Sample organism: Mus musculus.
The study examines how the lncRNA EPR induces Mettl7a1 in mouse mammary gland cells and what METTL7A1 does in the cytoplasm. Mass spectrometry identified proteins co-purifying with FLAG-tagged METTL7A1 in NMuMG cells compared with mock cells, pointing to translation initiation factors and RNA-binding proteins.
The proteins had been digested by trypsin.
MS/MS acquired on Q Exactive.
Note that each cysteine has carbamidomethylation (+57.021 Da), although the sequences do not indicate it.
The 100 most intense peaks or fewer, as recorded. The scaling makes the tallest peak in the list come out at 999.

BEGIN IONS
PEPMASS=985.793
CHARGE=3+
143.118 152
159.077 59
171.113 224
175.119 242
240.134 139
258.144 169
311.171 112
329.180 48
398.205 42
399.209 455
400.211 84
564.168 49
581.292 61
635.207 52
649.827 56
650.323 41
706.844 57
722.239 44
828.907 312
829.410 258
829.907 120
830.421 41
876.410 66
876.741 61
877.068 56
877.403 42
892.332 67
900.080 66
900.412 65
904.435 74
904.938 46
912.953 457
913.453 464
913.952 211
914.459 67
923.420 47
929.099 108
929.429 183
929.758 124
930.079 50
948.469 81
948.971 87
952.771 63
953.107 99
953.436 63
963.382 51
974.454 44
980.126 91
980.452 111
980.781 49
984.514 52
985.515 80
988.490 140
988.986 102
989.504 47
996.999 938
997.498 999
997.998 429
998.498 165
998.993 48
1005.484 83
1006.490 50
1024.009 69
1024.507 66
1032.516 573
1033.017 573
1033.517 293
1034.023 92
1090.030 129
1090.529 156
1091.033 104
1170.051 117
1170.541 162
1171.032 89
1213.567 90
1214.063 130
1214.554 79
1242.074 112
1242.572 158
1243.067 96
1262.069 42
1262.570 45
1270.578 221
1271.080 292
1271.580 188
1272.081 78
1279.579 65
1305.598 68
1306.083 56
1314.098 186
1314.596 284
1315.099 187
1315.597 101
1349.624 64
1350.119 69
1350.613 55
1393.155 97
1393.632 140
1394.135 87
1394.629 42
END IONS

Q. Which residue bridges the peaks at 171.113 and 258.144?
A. Subtraction gives 87.031, which matches the residue mass of serine (S) (87.032).

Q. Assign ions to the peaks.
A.
175.119 → y1 +R
399.209 → y3 +SH
1005.484 → y9
581.292 → y10^2 +R
649.827 → y11^2 +H
706.844 → y12^2 +N
828.907 → y14^2 +PF
912.953 → y16^2 +PA
948.469 → y17^2 +A
996.999 → y18^2 +P
1032.516 → y19^2 +A
1090.030 → y20^2 +D
1170.051 → y21^2 +C
1213.567 → y22^2 +S
1242.074 → y23^2 +G
1270.578 → y24^2 +G
1314.098 → y25^2 +S
1349.624 → y26^2 +A
900.080 → y26^3
952.771 → y28^3 +AS
171.113 → b2 +VA
258.144 → b3 +S
329.180 → b4 +A
892.332 → b10
963.382 → b11 +A
904.435 → y16-NH3^2
988.490 → y18-NH3^2
1024.009 → y19-NH3^2
1262.069 → y24-NH3^2
1305.598 → y25-NH3^2
240.134 → b3-H2O
311.171 → b4-H2O
398.205 → b5-H2O
143.118 → a2
980.126 → precursor-NH3^3
159.077 → internal AS
400.211 → y3+i
829.410 → y14^2+i
829.907 → y14^2+2i
900.412 → y26^3+i
904.938 → y16-NH3^2+i
913.453 → y16^2+i
913.952 → y16^2+2i
914.459 → y16^2+3i
948.971 → y17^2+i
953.107 → y28^3+i
953.436 → y28^3+2i
980.452 → precursor-NH3^3+i
980.781 → precursor-NH3^3+2i
988.986 → y18-NH3^2+i
997.498 → y18^2+i
997.998 → y18^2+2i
998.498 → y18^2+3i
1006.490 → y9+i
1024.507 → y19-NH3^2+i
1033.017 → y19^2+i
1033.517 → y19^2+2i
1034.023 → y19^2+3i
1090.529 → y20^2+i
1091.033 → y20^2+2i
1214.063 → y22^2+i
1214.554 → y22^2+2i
1242.572 → y23^2+i
1243.067 → y23^2+2i
1262.570 → y24-NH3^2+i
1271.080 → y24^2+i
1271.580 → y24^2+2i
1272.081 → y24^2+3i
1314.596 → y25^2+i
1315.099 → y25^2+2i
1315.597 → y25^2+3i
1350.119 → y26^2+i
1350.613 → y26^2+2i

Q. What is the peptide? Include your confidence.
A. VASASGGSCDAPAPAPFNHRPGSHLDSHR
Posterior probability: 0.99